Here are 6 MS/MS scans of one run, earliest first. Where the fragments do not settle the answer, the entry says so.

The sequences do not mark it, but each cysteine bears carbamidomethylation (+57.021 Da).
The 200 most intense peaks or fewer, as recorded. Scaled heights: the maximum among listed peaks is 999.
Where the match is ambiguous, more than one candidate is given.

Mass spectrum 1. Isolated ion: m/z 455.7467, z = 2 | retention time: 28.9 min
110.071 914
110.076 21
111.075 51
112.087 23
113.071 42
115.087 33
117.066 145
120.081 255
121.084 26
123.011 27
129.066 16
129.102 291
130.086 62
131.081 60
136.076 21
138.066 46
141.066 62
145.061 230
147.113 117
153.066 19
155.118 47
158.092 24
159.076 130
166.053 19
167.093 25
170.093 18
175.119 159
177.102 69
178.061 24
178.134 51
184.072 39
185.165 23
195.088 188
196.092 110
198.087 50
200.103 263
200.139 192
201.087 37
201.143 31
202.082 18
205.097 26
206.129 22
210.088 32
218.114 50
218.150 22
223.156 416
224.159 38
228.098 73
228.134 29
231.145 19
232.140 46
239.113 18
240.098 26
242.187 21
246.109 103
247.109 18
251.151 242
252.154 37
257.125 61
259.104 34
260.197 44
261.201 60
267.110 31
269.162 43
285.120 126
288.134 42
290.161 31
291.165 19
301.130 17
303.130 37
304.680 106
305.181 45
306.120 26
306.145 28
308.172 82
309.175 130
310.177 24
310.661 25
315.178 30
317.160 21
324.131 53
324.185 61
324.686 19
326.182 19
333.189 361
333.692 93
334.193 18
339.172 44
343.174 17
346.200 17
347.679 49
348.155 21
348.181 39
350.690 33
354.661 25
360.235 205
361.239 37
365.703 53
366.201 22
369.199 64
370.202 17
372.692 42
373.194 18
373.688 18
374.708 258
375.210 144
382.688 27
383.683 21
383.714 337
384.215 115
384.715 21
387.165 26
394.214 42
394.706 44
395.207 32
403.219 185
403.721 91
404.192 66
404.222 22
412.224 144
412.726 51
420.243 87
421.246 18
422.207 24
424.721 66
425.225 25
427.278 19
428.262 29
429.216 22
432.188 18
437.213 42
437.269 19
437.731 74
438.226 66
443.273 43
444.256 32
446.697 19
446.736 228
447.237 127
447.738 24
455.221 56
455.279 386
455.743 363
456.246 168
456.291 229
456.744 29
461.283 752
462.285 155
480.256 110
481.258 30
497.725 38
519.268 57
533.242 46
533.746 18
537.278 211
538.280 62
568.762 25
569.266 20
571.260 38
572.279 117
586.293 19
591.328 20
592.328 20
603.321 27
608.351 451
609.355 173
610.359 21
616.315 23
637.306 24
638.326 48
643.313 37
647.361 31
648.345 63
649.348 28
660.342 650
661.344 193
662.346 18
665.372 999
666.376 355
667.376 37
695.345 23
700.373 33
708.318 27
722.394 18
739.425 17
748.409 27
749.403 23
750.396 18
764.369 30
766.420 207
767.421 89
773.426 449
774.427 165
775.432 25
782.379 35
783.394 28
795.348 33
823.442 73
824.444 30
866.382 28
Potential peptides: not identified
Precursor neutral mass: 909.479 Da
Seems to contain ions of: SGTGFTGRK (2+), giving b2 at 145.061, y1 at 147.113, b3 at 246.109, b4 at 303.130, y3 at 360.235, y4 at 461.283, y5 at 608.351, y6 at 665.372, b8 at 764.369, y7 at 766.420, y8 at 823.442

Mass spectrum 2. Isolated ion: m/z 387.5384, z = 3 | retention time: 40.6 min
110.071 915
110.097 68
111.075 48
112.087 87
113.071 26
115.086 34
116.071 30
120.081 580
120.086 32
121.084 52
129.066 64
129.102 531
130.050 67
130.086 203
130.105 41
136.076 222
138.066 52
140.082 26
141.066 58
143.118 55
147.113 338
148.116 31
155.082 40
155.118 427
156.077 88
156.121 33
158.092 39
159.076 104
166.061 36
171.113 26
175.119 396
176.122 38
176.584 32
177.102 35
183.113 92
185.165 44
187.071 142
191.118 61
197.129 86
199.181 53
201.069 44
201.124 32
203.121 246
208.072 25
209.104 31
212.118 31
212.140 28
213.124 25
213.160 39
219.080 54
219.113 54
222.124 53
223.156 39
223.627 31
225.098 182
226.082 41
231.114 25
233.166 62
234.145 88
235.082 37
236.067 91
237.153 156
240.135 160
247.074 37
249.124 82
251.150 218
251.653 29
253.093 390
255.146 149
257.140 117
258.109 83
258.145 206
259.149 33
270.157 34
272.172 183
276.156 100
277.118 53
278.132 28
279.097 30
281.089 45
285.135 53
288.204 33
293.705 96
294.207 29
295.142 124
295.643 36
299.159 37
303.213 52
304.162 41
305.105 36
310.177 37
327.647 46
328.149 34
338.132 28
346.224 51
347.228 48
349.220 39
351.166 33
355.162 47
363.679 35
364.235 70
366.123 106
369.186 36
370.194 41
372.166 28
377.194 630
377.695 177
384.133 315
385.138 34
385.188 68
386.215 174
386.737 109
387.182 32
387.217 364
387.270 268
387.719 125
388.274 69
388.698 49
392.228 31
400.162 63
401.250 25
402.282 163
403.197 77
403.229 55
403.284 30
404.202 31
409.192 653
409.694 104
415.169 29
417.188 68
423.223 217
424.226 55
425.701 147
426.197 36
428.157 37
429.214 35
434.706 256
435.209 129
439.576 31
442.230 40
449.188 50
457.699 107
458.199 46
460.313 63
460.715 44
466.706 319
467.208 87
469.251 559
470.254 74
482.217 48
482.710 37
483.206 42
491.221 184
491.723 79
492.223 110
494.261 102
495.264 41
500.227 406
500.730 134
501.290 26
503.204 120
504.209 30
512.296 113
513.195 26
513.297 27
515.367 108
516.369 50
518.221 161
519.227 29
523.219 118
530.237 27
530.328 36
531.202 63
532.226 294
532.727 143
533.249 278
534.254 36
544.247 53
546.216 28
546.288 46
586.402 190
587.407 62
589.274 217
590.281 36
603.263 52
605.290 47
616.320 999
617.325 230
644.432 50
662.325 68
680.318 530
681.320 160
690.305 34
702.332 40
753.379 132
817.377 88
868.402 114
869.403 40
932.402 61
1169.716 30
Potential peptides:
1) HIIHAPGMER (prob. 60%)
Precursor neutral mass: 1159.593 Da
Peak annotations: y1 at 175.119, y2 at 304.162, y5 at 589.274, y5²⁺ at 295.142, b2 at 251.150, b3 at 364.235, b4 at 501.290, y1-NH3 at 158.092, y3-H2O at 417.188, b3-H2O at 346.224, a2 at 223.156, imm H at 110.071, imm R-NH3 at 112.087, imm H 13C at 111.075, y1 13C at 176.122, y5²⁺ 13C at 295.643, y5 13C at 590.281
Further peaks fit a co-eluting peptide: VMDHFM[+15.9949]NPR (3+), giving y2 at 272.172, y3 at 386.215, b4 at 483.206, y4 at 533.249, y5 at 680.318, y6 at 817.377, y7 at 932.402

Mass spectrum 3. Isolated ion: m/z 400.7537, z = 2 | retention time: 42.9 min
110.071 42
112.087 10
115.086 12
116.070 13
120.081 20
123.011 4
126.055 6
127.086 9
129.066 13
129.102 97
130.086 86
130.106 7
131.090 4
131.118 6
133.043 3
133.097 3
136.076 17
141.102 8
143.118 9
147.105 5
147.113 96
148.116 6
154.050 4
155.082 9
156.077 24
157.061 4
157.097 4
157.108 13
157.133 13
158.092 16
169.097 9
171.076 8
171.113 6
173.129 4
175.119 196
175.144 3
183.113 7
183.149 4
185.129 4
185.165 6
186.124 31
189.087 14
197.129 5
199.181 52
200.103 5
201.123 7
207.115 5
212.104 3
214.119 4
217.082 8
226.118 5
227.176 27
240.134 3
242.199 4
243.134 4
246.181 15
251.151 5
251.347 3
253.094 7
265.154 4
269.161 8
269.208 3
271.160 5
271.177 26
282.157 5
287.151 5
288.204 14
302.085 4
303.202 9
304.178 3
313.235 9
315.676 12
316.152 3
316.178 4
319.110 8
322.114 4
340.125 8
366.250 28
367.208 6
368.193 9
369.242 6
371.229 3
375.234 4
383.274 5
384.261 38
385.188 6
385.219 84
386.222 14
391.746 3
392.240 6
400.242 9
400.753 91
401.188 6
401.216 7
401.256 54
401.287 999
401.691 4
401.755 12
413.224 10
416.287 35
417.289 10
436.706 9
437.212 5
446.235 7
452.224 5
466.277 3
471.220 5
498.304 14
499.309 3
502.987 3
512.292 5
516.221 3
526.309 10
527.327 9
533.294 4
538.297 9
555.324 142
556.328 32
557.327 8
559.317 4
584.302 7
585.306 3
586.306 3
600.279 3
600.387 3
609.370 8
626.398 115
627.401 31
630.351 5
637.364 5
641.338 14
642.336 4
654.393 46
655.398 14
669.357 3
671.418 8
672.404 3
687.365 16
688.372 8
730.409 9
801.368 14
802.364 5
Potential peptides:
1) RIDIGVK (prob. 50%)
Precursor neutral mass: 799.493 Da
Peak annotations: y1 at 147.113, y2 at 246.181, y3 at 303.202, y4 at 416.287, b3 at 385.219, b4 at 498.304, b5 at 555.324, b6 at 654.393, y1-H2O at 129.102, y1-NH3 at 130.086, b3-H2O at 367.208, b3-NH3 at 368.193, b5-NH3 at 538.297, b5-H2O²⁺ at 269.161, b6-NH3 at 637.364, a2 at 242.199, a5 at 527.327, a6 at 626.398, precursor-H2O²⁺ at 391.746, precursor-NH3²⁺ at 392.240, precursor²⁺ at 400.753, imm R-NH3 at 112.087, y1-H2O 13C at 130.106, y1-NH3 13C at 131.090, y1 13C at 148.116, b3 13C at 386.222, precursor²⁺ 13C at 401.256, precursor²⁺ 13C2 at 401.755, y4 13C at 417.289, b4 13C at 499.309, b5 13C at 556.328, b5 13C2 at 557.327, a6 13C at 627.401, b6 13C at 655.398
Further peaks fit a co-eluting peptide: NVIACDIHTR (3+), giving y1 at 175.119, b2 at 214.119, y3 at 413.224, y4 at 526.309, y5 at 641.338, y6 at 801.368

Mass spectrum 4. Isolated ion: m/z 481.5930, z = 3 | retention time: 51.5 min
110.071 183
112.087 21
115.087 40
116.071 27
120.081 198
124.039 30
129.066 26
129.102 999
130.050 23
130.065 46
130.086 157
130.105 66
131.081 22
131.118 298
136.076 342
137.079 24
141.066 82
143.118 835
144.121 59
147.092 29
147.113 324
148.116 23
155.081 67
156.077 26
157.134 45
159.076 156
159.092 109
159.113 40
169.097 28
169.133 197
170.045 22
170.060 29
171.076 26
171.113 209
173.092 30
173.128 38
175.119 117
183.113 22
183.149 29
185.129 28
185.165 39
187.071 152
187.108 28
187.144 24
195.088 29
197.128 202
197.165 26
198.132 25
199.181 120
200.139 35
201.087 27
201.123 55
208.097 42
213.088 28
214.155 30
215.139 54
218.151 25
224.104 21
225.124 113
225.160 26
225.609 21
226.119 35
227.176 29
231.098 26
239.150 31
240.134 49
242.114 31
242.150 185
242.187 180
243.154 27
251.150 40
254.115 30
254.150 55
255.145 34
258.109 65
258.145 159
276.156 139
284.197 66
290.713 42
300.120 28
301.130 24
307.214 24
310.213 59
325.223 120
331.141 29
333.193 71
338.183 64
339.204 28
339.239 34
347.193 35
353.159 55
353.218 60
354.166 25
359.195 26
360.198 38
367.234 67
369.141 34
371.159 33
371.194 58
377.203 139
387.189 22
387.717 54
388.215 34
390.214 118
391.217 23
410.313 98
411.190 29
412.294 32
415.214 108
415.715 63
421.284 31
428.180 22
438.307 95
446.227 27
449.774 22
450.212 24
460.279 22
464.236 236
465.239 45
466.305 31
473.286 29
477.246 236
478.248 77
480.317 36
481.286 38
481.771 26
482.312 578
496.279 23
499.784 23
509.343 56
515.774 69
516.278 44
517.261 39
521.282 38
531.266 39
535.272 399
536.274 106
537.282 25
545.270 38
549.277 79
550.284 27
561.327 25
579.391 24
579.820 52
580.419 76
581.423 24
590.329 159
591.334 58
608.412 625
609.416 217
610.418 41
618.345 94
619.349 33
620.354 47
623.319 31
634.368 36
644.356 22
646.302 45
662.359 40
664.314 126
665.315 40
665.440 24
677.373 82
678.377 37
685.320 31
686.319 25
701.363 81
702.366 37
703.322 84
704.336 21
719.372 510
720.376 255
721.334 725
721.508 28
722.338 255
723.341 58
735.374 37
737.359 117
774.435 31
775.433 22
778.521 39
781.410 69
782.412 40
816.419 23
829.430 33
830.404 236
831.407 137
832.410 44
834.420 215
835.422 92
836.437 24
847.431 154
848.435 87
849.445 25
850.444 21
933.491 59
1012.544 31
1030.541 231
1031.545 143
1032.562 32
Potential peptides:
1) GHGTPVLYGTLAEK (prob. 90%)
Bond coverage: 11 of 13
Precursor neutral mass: 1441.757 Da
Order not fixed by the main ion series: G1-H2, G3-T4
Peak annotations: y1 at 147.113, y2 at 276.156, y3 at 347.193, y4 at 460.279, y5 at 561.327, y6 at 618.345, y7 at 781.410, b2 at 195.088, b4 at 353.159, b5 at 450.212, b5²⁺ at 225.609, b6 at 549.277, b7 at 662.359, y1-H2O at 129.102, y1-NH3 at 130.086, y2-H2O at 258.145, b6-H2O at 531.266, b7-H2O at 644.356, a6 at 521.282, a7 at 634.368, imm H at 110.071, imm Y at 136.076, imm Y 13C at 137.079, y1 13C at 148.116, b4 13C at 354.166, b6 13C at 550.284, y6 13C at 619.349, y7 13C at 782.412
Further peaks fit a co-eluting peptide: LQEISGWK (2+), giving b2 at 242.150, y2 at 333.193, b3 at 371.194, y3 at 390.214, y4 at 477.246, y5 at 590.329, y6 at 719.372, y7 at 847.431

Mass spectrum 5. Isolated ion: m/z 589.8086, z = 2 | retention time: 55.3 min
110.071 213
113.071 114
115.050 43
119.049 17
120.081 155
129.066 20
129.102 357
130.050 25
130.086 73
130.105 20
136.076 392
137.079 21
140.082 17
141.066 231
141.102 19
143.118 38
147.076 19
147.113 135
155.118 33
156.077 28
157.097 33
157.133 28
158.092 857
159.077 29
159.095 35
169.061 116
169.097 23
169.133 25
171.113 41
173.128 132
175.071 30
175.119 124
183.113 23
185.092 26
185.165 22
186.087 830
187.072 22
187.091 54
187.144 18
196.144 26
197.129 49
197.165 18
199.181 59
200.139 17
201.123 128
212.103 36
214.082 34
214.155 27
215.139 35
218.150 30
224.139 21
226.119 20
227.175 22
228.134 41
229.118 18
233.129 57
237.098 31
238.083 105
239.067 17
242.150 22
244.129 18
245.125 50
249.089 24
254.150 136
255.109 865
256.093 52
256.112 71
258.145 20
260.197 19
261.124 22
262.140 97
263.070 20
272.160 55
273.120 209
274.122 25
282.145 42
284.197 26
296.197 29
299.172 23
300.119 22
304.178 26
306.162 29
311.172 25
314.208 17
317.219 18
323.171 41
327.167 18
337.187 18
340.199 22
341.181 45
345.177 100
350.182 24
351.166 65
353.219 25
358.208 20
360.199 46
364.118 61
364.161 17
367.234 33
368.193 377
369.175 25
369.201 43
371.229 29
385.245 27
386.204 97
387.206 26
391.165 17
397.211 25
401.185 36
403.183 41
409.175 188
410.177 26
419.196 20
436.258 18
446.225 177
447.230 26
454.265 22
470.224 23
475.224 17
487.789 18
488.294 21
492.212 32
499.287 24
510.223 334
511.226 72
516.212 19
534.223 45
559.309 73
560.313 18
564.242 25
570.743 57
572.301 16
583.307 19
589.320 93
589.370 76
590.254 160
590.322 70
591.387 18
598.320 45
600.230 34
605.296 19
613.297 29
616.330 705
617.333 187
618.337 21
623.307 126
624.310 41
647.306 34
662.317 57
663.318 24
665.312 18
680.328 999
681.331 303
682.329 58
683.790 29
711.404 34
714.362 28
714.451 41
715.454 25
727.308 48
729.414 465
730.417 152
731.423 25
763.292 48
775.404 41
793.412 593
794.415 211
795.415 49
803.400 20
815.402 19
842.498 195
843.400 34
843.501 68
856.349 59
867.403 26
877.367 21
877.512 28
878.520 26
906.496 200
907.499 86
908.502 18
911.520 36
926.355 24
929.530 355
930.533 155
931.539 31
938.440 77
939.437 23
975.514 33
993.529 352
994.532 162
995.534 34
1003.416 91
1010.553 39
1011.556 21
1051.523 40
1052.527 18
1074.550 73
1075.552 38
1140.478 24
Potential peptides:
1) QGSILM[+15.9949]TVDAK (prob. 45%)
2) QGSIM[+15.9949]LTVDAK (prob. 10%)
Two adjacent residues could be the other way round.
Precursor neutral mass: 1177.603 Da
Peak annotations for the leading candidate: y1 at 147.113, y2 at 218.150, y6 at 680.328, y7 at 793.412, y7²⁺ at 397.211, y8 at 906.496, y9 at 993.529, b2 at 186.087, b3 at 273.120, b4 at 386.204, b5 at 499.287, y1-H2O at 129.102, y1-NH3 at 130.086, y2-H2O at 200.139, y2-NH3 at 201.123, y5-H2O²⁺ at 258.145, y6-CH4SO at 616.330, y6-H2O at 662.317, y7-CH4SO at 729.414, y7-H2O at 775.404, y8-CH4SO at 842.498, y9-CH4SO at 929.530, y9-H2O at 975.514, b2-NH3 at 169.061, b3-H2O at 255.109, b3-NH3 at 256.093, b4-H2O at 368.193, b4-NH3 at 369.175, a2 at 158.092, a3 at 245.125, a4 at 358.208, internal-DA-CO at 159.077, internal-DA at 187.072, internal-IL-CO at 199.181, internal-IL at 227.175, internal-M[+15.9949]T at 249.089, internal-SIL-H2O at 296.197, internal-SIL at 314.208, internal-GSIL at 371.229, y1-H2O 13C at 130.105, a2 13C at 159.095, b2 13C at 187.091, b3-H2O 13C at 256.112, b3 13C at 274.122, b4 13C at 387.206, y6-CH4SO 13C at 617.333, y6-CH4SO 13C2 at 618.337, y6-H2O 13C at 663.318, y6 13C at 681.331, y6 13C2 at 682.329, y7-CH4SO 13C at 730.417, y7-CH4SO 13C2 at 731.423, y7 13C at 794.415, y7 13C2 at 795.415, y8-CH4SO 13C at 843.501, y8 13C at 907.499, y8 13C2 at 908.502, y9-CH4SO 13C at 930.533, y9-CH4SO 13C2 at 931.539, y9 13C at 994.532, y9 13C2 at 995.534

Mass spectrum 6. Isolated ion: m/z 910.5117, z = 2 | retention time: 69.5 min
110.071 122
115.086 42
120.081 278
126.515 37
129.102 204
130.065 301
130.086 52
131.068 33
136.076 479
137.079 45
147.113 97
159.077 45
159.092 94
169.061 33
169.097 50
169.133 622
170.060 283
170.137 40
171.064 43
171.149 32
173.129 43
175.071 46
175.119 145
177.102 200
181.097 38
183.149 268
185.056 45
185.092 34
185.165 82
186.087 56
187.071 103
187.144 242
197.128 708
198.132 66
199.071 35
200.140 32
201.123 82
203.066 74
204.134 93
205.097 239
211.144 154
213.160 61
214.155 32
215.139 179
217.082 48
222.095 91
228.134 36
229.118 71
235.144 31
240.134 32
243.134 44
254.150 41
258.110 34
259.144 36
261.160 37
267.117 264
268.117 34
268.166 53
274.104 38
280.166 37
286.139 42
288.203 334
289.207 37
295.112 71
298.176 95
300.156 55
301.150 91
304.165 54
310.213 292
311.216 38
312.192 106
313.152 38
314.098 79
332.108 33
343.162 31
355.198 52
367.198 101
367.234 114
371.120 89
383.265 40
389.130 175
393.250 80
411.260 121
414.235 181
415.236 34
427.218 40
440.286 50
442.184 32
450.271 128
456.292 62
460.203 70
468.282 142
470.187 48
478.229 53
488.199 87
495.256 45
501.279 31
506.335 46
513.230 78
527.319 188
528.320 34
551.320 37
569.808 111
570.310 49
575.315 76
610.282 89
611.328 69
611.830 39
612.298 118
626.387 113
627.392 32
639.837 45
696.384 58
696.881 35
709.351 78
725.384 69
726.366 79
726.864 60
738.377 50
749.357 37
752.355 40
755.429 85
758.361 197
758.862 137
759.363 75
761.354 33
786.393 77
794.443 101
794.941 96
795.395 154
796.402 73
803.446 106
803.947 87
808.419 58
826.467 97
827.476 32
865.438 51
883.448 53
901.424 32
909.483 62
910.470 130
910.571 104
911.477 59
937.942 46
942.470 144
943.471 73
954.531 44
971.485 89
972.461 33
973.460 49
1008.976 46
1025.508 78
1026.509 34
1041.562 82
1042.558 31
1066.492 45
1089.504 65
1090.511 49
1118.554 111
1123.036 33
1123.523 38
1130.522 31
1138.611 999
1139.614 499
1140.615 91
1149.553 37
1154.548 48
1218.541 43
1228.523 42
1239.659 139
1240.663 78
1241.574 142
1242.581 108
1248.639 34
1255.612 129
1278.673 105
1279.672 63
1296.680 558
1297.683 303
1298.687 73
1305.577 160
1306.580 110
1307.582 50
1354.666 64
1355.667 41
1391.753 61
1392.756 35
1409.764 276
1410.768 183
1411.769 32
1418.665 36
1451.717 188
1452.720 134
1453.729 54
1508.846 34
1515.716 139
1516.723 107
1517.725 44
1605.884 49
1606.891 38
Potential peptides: unidentified
Precursor neutral mass: 1819.009 Da
Seems to contain ions of: GFVPLSEM[+15.9949]FGYATDLR (2+), giving y1 at 175.119, b2 at 205.097, y2 at 288.203, b3 at 304.165, y5 at 575.315, y6 at 738.377, y7 at 795.395, y8 at 942.470, y9 at 1089.504, y10 at 1218.541, y11 at 1305.577, y12 at 1418.665, y13 at 1515.716

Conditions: The peptides result from digestion with trypsin. Data were collected with HCD fragmentation on Orbitrap Exploris 480.